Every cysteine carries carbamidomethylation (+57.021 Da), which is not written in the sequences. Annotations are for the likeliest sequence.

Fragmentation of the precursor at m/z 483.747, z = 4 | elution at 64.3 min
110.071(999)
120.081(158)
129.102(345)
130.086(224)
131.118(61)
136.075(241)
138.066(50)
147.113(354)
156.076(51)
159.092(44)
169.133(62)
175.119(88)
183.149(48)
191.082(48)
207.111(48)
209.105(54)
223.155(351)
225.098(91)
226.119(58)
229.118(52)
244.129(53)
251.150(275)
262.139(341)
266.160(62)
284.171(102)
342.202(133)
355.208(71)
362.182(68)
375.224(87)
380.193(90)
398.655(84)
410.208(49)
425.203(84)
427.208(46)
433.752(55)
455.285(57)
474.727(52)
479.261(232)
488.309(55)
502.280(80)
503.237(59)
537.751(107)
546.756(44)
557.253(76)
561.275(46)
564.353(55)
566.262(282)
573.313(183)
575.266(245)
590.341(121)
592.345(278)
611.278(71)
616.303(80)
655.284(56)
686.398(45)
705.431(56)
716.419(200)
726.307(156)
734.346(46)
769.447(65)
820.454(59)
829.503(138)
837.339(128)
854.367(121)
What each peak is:
147.113	y1 +K
284.171	y2 +H
355.208	y3 +A
502.280	y4 +F
573.313	y5 +A
686.398	y6 +I
225.098	b2 +HS
410.208	b8^2
474.727	b9^2 +E
503.237	b10^2 +G
546.756	b11^2 +S
575.266	b12^2 +G
129.102	y1-18
130.086	y1-17
266.160	y2-18
537.751	b11-18^2
566.262	b12-18^2
427.208	AFAH internal
110.071	imm. H
120.081	imm. F
Match: HSSILGHSEGSGPIAFAHK
Estimated confidence: 0.99
PTMs: none | Molecular formula: C85H130N26O26 | Monoisotopic mass: 1930.9650 Da | Explained intensity: 44% | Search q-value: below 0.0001 | From protein: Dual specificity protein phosphatase 12 (Dusp12, Q9D0T2) | Location: 230-248 | Protein's organism: Mus musculus | Neutral mass: 1930.959 Da | Stretches of unproven order: H1-S2, S3-S8
Probable co-eluting peptide: HIEVLIDK, charge 2, m/z 483.78; its peaks: b2 251.150, y2 262.139, y3 375.224, b3 380.193, b4 479.261, y4 488.309, b5 592.345, b6 705.431, y6 716.419, b7 820.454, y7 829.503

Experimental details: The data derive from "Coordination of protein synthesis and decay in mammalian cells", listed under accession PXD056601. The specimen is from Mus musculus. Digest: trypsin. Acquisition details: instrument Orbitrap Exploris 480, fragmentation HCD.